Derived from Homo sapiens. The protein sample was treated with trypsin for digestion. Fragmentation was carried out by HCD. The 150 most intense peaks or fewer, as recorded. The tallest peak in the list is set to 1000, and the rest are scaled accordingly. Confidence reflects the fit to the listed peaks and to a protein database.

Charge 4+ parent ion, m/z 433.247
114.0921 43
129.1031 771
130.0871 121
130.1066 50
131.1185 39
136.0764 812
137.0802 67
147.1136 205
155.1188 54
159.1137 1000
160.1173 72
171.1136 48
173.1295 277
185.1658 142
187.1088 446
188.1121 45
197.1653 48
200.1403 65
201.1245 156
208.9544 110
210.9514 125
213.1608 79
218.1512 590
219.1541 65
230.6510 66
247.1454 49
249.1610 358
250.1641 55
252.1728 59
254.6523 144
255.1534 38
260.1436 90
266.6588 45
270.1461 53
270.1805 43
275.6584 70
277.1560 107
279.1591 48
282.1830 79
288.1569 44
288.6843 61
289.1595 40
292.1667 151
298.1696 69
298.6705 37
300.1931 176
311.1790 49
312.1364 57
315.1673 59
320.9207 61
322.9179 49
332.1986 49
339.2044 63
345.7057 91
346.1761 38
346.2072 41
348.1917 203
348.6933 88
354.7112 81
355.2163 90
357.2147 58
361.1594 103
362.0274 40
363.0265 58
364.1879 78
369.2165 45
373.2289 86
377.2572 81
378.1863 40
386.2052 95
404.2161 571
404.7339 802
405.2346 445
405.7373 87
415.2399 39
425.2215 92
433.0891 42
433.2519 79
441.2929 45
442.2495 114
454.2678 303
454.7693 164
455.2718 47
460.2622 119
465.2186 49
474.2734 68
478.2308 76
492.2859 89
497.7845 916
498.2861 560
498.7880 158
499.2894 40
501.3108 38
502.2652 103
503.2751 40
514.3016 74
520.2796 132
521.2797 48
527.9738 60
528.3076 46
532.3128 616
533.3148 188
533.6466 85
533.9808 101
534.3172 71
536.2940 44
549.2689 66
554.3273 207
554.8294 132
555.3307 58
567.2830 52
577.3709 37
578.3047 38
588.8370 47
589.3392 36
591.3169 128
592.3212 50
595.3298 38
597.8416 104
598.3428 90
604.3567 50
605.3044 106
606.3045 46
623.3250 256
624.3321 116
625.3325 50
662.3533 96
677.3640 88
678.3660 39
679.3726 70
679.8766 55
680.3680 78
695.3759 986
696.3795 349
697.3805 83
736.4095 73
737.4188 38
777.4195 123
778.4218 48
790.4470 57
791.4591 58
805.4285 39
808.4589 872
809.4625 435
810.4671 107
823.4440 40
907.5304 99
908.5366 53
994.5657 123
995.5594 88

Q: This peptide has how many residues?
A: It contains 15 residues.

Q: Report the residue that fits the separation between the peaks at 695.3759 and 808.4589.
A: The step is 113.0830; leucine or isoleucine (L/I) has residue mass 113.0841 and matches it.

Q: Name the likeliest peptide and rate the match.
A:
1) MKLYSLSVLYKGEAK (99%)

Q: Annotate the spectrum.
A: 129.1031 y1-H2O; 130.0871 y1-NH3; 130.1066 y1-H2O 13C; 136.0764 Y immonium; 137.0802 Y immonium 13C; 147.1136 y1; 159.1137 int SV-CO; 160.1173 int SV-CO 13C; 185.1658 int VL-CO; 187.1088 int SV; 188.1121 int SV 13C; 200.1403 y2-H2O; 201.1245 y2-NH3; 213.1608 int VL; 218.1512 y2; 219.1541 y2 13C; 249.1610 int LY-CO; 250.1641 int LY-CO 13C; 260.1436 b2; 266.6588 y5 2+; 270.1461 int SLS-H2O; 277.1560 int LY; 282.1830 int LSV-H2O; 288.1569 int SLS; 292.1667 int YK; 300.1931 int LSV; 315.1673 int KGE; 346.1761 int LYS-H2O; 348.1917 y6 2+; 348.6933 y6 2+ 13C; 355.2163 b3-H2O; 364.1879 int LYS; 373.2289 b3; 386.2052 y4-H2O; 404.2161 y4; 404.7339 y7 2+; 405.2346 y7 2+ 13C; 405.7373 y7 2+ 13C2; 454.2678 y8 2+; 454.7693 y8 2+ 13C; 455.2718 y8 2+ 13C2; 478.2308 int YKGE; 492.2859 int KLYS; 497.7845 y9 2+; 498.2861 y9 2+ 13C; 498.7880 y9 2+ 13C2; 499.2894 y9 2+ 13C3; 514.3016 y5-H2O; 532.3128 y5; 533.3148 y5 13C; 534.3172 y5 13C2; 536.2940 b4; 554.3273 y10 2+; 554.8294 y10 2+ 13C; 555.3307 y10 2+ 13C2; 588.8370 y11-H2O 2+; 589.3392 y11-H2O 2+ 13C; 591.3169 b10-NH3 2+; 595.3298 a5; 597.8416 y11 2+; 598.3428 y11 2+ 13C; 623.3250 b5; 624.3321 b5 13C; 625.3325 b5 13C2; 677.3640 y6-H2O; 678.3660 y6-H2O 13C; 679.3726 y12 2+; 679.8766 y12 2+ 13C; 695.3759 y6; 696.3795 y6 13C; 697.3805 y6 13C2; 736.4095 b6; 737.4188 b6 13C; 790.4470 y7-H2O; 791.4591 y14-NH3 2+; 805.4285 b7-H2O; 808.4589 y7; 809.4625 y7 13C; 810.4671 y7 13C2; 823.4440 b7; 907.5304 y8; 908.5366 y8 13C; 994.5657 y9